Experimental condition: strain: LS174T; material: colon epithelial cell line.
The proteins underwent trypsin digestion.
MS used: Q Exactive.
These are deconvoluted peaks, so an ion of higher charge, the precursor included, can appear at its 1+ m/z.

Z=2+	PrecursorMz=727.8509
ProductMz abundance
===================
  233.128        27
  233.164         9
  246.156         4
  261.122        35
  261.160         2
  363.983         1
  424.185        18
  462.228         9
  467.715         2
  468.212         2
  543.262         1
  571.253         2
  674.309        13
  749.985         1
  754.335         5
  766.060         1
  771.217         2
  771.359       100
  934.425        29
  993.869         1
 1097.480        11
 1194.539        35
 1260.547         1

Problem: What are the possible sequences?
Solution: FLPYYPPDSEAR
Certainty: firm

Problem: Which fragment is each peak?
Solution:
m/z 246.156: y2
m/z 462.228: y4
m/z 674.309: y6
m/z 771.359: y7
m/z 934.425: y8
m/z 467.715: y8²⁺
m/z 1097.480: y9
m/z 1194.539: y10
m/z 261.160: b2
m/z 754.335: y7-NH3
m/z 233.164: a2
m/z 233.128: internal PY-CO
m/z 261.122: internal PY
m/z 424.185: internal PYY
m/z 468.212: y8²⁺ M+1